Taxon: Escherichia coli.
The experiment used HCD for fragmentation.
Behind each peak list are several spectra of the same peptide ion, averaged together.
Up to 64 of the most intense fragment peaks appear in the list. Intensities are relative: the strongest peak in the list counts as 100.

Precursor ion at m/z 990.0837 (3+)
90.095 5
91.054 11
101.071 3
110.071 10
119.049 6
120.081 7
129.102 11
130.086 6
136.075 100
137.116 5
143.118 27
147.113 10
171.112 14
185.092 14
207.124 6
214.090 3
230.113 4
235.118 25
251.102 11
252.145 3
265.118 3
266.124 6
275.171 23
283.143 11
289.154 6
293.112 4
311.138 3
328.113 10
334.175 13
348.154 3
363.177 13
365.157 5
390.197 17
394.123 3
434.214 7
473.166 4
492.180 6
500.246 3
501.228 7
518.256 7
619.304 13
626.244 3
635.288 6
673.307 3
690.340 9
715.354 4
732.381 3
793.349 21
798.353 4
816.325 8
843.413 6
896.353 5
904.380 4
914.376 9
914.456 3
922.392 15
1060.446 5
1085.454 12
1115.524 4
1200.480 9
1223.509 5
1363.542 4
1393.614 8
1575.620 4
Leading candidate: AVYFPHQASNYDPDYDYECATQDGAK
Conf.: secure, 99%
PTMs: none
Molecular formula: C131H178N32O46S
Share of listed intensity explained: 78%
Backbone bonds with an ion: 18 of 25
Taxon: Escherichia coli
Explained peaks:
- Imm-Q, 101.071
- Imm-H, 110.071
- Imm-F, 120.081
- y1-H2O, 129.102
- y1-NH3, 130.086
- Imm-Y, 136.075
- a2, 143.118
- y1, 147.113
- b2, 171.112
- internal-PH-CO, 207.124
- internal-TQ, 230.113
- internal-PH, 235.118
- internal-YE-CO, 265.118
- internal-HQ, 266.124
- y3, 275.171
- internal-YF-CO, 283.143
- internal-YE, 293.112
- internal-YF, 311.138
- internal-DPD, 328.113
- b3, 334.175
- internal-PHQ, 363.177
- y4, 390.197
- internal-DYD, 394.123
- internal-PHQA, 434.214
- y5-H2O, 500.246
- y5, 518.256
- y6, 619.304
- internal-PHQASN, 635.288
- y7-NH3, 673.307
- y7, 690.340
- b6, 715.354
- y8, 793.349
- b7, 843.413
- y9-H2O, 904.380
- b8, 914.456
- y9, 922.392
- y10, 1085.454
- b10, 1115.524
- y11, 1200.480
- y12, 1363.542
- b12, 1393.614
- y14, 1575.620